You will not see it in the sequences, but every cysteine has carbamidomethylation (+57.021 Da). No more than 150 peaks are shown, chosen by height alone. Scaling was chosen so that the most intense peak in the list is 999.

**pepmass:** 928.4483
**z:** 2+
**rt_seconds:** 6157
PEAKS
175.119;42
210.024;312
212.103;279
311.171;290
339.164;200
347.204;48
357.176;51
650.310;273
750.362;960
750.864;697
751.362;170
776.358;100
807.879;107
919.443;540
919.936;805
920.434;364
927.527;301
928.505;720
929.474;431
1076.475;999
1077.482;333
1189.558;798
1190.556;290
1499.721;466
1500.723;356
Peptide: QLDPNVIGNEHYETAR - highly likely, 90%
Mods: none | Elemental formula: C79H122N24O28 | Bond coverage: 6 of 15 | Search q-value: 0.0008 | Order taken from the database: Q1-L2, P4-V6, G8-E13, T14-A15
Ion assignments: 175.119 -> y1+ | 347.204 -> y3+ | 1076.475 -> y9+ | 1189.558 -> y10+ | 1499.721 -> y13+ | 750.362 -> y13++ | 807.879 -> y14++ | 357.176 -> b3+ | 339.164 -> b3-H2O+ | 650.310 -> b6-NH3+ | 919.443 -> parent-H2O++ | 919.936 -> parent-NH3++ | 212.103 -> internal PN | 311.171 -> internal PNV | 750.864 -> y13++ 13C | 751.362 -> y13++ 13C2 | 920.434 -> parent-NH3++ 13C | 1077.482 -> y9+ 13C | 1190.556 -> y10+ 13C | 1500.723 -> y13+ 13C

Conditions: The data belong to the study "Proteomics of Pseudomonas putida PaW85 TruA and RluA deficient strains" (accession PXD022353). Taxonomy: Pseudomonas putida KT2440. Recorded for this sample: strain: PaW85 (KT2440 isogenic); material: whole cells; genotype: truA deletion; medium: M9 glucose + casamino acids; time: mid-log phase. The protease here was trypsin. Tandem mass spectra were obtained on LTQ Orbitrap XL.